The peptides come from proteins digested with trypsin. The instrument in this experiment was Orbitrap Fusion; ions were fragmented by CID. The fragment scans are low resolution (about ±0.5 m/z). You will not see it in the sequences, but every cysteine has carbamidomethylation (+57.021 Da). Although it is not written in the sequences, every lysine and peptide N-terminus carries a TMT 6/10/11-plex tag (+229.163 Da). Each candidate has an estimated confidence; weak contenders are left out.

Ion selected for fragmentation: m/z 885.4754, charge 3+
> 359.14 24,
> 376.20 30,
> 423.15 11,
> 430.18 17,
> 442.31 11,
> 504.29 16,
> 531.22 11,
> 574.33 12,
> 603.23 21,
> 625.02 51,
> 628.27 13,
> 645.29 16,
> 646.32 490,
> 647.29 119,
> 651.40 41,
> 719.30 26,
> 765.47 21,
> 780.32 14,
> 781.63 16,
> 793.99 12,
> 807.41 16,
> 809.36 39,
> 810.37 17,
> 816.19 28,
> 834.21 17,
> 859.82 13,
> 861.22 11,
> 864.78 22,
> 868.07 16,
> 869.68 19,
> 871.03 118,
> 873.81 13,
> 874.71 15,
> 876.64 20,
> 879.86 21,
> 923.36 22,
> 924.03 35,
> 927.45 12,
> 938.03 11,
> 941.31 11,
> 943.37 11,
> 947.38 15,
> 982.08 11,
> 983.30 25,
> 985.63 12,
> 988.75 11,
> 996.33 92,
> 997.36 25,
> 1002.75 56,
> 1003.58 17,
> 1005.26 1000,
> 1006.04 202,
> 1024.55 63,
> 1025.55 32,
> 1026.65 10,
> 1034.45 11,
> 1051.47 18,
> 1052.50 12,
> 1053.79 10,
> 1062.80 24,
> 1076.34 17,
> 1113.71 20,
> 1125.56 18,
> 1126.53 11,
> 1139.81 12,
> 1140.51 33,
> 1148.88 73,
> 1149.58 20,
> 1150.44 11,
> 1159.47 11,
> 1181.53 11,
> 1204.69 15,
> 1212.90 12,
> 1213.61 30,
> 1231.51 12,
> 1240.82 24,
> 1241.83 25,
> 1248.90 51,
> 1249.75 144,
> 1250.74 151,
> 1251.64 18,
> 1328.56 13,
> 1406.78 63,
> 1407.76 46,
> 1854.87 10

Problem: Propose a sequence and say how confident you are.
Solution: EATDYPWRPALTPFEFQK (confidence 99%)

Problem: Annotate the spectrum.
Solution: y1 = 376.20 | y3 = 651.40 | y6 = 1024.55 | y10 = 1406.78 | y13++ = 923.36 | y14++ = 1005.26 | y15++ = 1062.80 | y17++ = 1148.88 | b4 = 646.32 | b5 = 809.36 | b8++ = 625.02 | b11++ = 765.47 | b12++ = 816.19 | b13++ = 864.78 | b15++ = 1002.75 | y14-H2O++ = 996.33 | b4 M+1 = 647.29 | b5 M+1 = 810.37 | y6 M+1 = 1025.55 | y10 M+1 = 1407.76

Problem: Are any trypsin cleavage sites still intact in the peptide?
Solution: Missed cleavages: none.

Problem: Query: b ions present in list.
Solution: b4, b5, b8, b11, b12, b13 and b15.

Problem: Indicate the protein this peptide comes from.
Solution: Laminin subunit gamma-1 (LAMC1, P11047), residues 629 to 646.